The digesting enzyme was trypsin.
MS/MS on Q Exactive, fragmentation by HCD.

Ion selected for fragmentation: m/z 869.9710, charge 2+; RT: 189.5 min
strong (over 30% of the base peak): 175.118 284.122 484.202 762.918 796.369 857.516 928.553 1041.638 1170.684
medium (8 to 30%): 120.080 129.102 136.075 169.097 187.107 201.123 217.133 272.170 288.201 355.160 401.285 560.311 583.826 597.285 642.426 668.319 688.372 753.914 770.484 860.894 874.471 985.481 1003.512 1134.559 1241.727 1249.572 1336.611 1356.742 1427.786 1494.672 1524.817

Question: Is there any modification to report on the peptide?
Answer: Negative.

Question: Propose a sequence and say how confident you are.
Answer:
  DVPADAEIASQQLLIR - 0.99

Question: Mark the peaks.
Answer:
169.097,int(PA)
175.118,y1
187.107,a2
284.122,int(PAD)
288.201,y2
355.160,int(PADA)
401.285,y3
484.202,int(PADAE)
597.285,int(PADAEI)
642.426,y5
753.914,y14-H2O²⁺
762.918,y14²⁺
770.484,y6
857.516,y7
928.553,y8
1041.638,y9
1170.684,y10
1356.742,y12
1427.786,y13
Apparently also in the isolation window: FPSASDMESVQGSIQR (2+), giving y5 560.311, y6 688.372, y8 874.471, y9 1003.512, y10 1134.559, y11 1249.572, y12 1336.611, y14 1494.672